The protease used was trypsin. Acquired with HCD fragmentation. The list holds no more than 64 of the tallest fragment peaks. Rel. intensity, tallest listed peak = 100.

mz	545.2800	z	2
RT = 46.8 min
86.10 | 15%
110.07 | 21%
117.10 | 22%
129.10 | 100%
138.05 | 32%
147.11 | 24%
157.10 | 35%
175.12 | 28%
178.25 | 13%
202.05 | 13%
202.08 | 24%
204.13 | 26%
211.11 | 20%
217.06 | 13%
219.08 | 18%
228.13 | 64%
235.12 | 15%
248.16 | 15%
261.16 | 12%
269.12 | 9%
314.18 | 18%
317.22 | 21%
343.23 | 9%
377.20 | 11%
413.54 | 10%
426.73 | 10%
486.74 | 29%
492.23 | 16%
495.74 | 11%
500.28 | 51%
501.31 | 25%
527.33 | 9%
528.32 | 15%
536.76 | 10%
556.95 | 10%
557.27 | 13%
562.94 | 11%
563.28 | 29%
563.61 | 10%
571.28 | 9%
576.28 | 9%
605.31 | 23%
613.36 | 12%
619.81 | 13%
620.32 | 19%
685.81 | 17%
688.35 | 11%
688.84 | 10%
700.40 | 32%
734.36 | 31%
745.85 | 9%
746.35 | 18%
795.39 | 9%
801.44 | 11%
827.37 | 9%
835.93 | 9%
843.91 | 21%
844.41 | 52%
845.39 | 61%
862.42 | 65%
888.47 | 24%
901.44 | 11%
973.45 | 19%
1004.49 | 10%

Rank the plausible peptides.
1) SNSTSLPAANK: near certain, 98%

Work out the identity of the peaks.
y1+ = 147.11; y2+ = 261.16; y5+ = 500.28; y6+ = 613.36; y7+ = 700.40; y8+ = 801.44; y9+ = 888.47; b2+ = 202.08; y1-H2O+ = 129.10; y3-H2O+ = 314.18; p-NH3++ = 536.76; imm L/I = 86.10
Probable second peptide in the scan: VQQELDETK (2+), giving b2+ = 228.13; y2+ = 248.16; y3+ = 377.20; y4+ = 492.23; y5+ = 605.31; y6+ = 734.36; y7+ = 862.42